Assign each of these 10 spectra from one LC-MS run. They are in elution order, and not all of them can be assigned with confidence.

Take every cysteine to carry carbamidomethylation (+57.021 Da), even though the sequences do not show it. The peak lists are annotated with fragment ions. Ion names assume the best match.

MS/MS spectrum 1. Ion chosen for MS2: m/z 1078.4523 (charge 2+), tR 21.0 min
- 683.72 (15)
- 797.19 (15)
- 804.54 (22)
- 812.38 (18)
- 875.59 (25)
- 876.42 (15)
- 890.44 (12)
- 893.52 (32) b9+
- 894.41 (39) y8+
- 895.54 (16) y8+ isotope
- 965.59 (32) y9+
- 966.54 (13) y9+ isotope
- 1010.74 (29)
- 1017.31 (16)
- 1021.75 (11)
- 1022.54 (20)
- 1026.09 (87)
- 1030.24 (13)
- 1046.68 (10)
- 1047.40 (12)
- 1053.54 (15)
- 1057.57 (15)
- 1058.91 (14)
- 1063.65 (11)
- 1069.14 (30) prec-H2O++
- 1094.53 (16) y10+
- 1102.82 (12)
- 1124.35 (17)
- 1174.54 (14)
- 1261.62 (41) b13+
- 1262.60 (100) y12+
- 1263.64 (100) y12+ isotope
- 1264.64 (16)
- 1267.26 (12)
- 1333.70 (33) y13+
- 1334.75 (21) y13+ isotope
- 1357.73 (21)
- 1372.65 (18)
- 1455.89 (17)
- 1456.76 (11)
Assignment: QVMASM[+15.9949]SAAPAEAPSCACGDK as its M+1 isotope
Match probability: 60%
Also possible: QVM[+15.9949]ASMSAAPAEAPSCACGDK as its M+1 isotope (prob. 30%)
The fragments leave the site open.
Source protein: Diol dehydratase small subunit (pduE, A0AAC9QT38)
Location: 13-33

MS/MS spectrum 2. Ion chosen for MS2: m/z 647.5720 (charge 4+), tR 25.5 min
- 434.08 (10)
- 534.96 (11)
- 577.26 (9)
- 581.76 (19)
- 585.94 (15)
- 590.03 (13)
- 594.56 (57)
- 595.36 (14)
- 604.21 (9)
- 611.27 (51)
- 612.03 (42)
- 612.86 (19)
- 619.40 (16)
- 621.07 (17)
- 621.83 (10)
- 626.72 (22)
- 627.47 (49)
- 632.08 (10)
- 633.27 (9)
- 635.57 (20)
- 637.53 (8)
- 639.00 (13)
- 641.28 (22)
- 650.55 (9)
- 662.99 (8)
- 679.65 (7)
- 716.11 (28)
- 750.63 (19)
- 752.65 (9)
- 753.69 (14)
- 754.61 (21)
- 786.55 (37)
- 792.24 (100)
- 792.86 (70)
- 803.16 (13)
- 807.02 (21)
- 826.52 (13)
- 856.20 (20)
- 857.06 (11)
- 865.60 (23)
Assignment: unidentified

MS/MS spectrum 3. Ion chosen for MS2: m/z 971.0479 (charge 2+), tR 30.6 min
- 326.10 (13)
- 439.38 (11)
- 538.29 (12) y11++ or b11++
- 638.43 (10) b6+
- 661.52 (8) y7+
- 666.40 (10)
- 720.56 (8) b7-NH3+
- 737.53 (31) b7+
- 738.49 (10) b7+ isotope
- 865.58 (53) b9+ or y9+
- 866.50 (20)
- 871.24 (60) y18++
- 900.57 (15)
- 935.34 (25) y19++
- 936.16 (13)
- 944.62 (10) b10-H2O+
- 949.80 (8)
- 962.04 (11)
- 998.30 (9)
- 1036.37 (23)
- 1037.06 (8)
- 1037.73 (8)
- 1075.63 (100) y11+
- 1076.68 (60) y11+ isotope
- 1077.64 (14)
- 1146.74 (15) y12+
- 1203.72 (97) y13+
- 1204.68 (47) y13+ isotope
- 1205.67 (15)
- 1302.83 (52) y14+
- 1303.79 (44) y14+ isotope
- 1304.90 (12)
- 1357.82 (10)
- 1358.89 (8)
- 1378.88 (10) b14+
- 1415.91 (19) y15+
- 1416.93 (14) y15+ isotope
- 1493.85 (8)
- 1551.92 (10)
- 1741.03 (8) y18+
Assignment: AKPDLIVGAPIGFVGAAESK as its M+1 isotope
Match probability: 99%
Modifications: none
Theoretical neutral mass: 1939.0779 Da

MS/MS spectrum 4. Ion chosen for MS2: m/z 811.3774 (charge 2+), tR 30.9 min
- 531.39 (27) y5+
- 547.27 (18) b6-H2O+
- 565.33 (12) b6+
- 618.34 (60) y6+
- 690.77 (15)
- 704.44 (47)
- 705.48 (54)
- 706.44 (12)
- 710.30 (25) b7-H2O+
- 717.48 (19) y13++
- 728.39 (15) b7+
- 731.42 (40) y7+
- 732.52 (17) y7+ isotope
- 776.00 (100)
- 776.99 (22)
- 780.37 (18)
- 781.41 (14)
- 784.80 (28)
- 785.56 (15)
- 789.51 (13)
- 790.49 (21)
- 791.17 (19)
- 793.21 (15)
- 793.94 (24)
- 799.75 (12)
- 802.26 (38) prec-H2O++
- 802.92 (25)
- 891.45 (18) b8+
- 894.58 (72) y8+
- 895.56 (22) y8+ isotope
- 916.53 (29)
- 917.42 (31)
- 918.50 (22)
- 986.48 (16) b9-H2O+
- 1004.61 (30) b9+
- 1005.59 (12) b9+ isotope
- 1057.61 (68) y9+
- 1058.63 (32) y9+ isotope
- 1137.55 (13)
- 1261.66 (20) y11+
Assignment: TSGN[+0.9840]GFYYLSGDIAR
Match probability: 95%
Modifications: deamidation on N4
Theoretical neutral mass: 1620.7420 Da
Source protein: Serine--tRNA ligase (serS, A0AAC9QUM4)
Location: 162-176

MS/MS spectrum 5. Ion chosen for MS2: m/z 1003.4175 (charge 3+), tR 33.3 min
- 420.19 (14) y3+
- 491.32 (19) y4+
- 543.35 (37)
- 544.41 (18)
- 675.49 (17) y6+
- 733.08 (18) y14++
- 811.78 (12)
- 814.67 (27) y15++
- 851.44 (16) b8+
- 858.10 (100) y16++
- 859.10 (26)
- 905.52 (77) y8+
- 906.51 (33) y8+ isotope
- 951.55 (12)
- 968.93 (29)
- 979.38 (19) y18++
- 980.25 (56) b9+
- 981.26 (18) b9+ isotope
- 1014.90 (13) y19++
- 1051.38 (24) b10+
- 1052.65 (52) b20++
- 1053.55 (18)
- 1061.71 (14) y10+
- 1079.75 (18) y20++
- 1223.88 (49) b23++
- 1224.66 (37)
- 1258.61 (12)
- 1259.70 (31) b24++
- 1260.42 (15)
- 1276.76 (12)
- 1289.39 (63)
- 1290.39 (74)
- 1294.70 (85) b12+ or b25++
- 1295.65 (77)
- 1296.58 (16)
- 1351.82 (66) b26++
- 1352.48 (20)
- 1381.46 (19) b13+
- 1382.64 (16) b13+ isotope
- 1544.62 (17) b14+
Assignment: SMGEGPEYEAGWSYGADCGVN[+0.9840]DLAAICK
Match probability: 85%
Modifications: deamidation on N21
Theoretical neutral mass: 3007.2310 Da

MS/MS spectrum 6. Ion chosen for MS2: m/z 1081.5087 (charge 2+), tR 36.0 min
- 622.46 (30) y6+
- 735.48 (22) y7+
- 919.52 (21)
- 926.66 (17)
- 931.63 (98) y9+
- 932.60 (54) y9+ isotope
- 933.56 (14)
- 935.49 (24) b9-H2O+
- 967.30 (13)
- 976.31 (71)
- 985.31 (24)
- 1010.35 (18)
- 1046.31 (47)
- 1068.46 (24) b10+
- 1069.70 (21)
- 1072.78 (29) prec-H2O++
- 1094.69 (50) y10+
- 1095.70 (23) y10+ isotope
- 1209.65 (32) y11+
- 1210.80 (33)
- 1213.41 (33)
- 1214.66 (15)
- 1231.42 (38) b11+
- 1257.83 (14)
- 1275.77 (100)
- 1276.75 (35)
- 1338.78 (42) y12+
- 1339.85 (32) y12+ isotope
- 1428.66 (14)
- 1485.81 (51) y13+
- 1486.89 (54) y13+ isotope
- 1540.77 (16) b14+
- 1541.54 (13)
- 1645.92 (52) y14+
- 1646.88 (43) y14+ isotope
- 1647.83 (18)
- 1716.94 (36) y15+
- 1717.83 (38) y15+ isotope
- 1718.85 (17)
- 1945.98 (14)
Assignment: SGN[+0.9840]SVACFEDYPVLGYAIAK
Match probability: 80%

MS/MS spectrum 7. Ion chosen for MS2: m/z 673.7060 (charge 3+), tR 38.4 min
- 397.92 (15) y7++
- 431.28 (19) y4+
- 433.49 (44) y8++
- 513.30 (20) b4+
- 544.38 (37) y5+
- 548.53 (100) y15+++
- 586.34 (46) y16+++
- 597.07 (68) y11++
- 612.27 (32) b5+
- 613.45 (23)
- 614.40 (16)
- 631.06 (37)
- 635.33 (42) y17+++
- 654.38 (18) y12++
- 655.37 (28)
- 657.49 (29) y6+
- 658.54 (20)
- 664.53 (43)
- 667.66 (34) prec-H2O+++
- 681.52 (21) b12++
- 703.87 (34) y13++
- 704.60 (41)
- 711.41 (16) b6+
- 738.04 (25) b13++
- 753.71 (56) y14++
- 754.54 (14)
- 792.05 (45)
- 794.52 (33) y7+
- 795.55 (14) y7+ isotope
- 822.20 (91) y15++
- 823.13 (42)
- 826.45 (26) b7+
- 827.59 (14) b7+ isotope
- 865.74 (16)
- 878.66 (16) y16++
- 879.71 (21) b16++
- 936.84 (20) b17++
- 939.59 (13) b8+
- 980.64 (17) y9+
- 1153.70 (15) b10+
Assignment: DFIHVVDLVDAHILGINK as its M+1 isotope
Match probability: 90%
Also possible: DFIHVVDLVDAHILGLNK as its M+1 isotope (prob. 5%)
The I/L forms fit the peaks equally well.
Modifications: none
Theoretical neutral mass: 2017.0997 Da

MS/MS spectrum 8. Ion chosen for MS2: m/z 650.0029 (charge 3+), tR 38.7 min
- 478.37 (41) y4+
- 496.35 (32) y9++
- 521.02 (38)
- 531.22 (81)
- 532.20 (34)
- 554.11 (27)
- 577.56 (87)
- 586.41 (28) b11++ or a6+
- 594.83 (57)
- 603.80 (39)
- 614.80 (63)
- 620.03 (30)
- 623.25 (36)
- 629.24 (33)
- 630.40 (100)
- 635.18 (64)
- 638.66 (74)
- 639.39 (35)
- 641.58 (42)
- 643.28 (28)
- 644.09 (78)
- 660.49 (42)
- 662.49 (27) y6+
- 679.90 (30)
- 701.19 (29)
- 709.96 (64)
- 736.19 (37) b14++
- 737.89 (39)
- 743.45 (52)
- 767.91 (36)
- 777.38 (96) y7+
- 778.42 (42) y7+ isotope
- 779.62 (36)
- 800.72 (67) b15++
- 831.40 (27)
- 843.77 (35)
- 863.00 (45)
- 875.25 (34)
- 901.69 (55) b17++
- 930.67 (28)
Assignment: VN[+0.9840]QIGTLTETLDAIEMAK
Match probability: 55%
Also possible: VNQ[+0.9840]IGTLTETLDAIEMAK (prob. 15%)
The fragments leave the site open.

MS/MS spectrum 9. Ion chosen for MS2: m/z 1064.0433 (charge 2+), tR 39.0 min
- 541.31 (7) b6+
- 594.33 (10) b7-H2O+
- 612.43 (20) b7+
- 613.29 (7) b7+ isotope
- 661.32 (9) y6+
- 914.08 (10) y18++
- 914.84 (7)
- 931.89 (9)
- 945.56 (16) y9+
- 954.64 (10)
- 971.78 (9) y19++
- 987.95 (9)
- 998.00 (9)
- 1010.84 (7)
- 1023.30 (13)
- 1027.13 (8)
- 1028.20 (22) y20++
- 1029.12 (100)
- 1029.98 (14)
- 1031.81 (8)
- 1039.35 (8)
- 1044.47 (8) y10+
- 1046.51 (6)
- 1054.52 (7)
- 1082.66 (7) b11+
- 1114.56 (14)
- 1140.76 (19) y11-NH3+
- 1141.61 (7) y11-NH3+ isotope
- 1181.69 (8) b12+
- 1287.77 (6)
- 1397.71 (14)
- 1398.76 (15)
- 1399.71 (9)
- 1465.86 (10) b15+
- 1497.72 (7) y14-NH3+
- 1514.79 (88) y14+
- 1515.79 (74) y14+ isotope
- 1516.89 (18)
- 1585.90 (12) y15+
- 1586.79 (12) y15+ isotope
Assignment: ALDLGAAPMEIVNAVNDGLDK as its M+1 isotope
Match probability: 90%
Modifications: none
Theoretical neutral mass: 2125.0725 Da

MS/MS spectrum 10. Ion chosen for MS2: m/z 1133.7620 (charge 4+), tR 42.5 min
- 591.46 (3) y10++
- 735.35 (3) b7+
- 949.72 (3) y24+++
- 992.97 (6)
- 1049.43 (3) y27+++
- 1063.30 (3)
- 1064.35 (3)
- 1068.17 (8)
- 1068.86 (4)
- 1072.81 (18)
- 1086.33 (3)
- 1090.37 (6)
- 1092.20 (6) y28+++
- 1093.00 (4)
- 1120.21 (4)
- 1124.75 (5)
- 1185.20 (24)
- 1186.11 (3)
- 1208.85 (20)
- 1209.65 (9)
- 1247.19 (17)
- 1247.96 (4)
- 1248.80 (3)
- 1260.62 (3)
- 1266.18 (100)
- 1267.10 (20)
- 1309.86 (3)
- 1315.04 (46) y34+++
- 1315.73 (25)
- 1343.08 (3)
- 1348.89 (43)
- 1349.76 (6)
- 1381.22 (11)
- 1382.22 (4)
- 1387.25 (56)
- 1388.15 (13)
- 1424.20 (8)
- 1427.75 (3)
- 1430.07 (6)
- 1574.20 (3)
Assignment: DGAQDTFGDAYDQAVEYGENLKEQLQDMTDSVTDKVNQYK as its M+3 isotope
Match probability: 50%

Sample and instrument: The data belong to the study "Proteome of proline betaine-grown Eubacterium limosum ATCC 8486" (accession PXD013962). Sample: Eubacterium limosum. Experimental condition: strain: ATCC 8486; material: cells; medium: defined medium with 50 mM proline betaine; treatment: growth substrate proline betaine. Proteins were subjected to digestion with trypsin. The mass spectrometer used for acquisition was Orbitrap Fusion. Expect fragment mass errors of up to 0.5 m/z.